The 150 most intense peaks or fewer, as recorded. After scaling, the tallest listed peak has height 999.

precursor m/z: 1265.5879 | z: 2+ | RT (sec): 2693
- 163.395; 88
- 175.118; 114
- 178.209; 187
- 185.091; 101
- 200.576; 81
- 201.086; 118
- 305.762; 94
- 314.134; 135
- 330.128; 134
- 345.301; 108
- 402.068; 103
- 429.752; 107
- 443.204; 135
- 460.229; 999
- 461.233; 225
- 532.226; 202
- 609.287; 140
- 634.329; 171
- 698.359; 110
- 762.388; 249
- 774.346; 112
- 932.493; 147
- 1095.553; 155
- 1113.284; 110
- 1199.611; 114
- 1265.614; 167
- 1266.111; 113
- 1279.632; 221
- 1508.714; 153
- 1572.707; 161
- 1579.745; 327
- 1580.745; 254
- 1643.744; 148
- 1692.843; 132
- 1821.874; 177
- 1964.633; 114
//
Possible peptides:
1. TTEEAIEIANDTM[Oxidation]YGLGAGVW[Oxidation]TR, 35%
2. something unlisted, 65%
Observed mass: 2529.161 Da
Interpreted peaks: 175.118 y1 | 185.091 b2-H2O | 201.086 internal EA | 314.134 b3-H2O | 330.128 internal EEA | 460.229 y3-H2O | 461.233 y3-H2O M+1 | 532.226 b5 | 634.329 y5 | 762.388 y7 | 774.346 b7 | 932.493 y9 | 1095.553 y10 | 1279.632 y12-CH4SO | 1508.714 y14-CH4SO | 1572.707 y14 | 1579.745 y15-CH4SO | 1580.745 y15-CH4SO M+1 | 1643.744 y15 | 1821.874 y17-CH4SO

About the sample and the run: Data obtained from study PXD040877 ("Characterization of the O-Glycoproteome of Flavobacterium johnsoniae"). organism=Flavobacterium johnsoniae UW101. Recorded for this sample: strain: UW101; extract: SDS-PAGE gel bands, trypsin digest. Protease for the digest: trypsin. Instrument of acquisition: Orbitrap Fusion Lumos.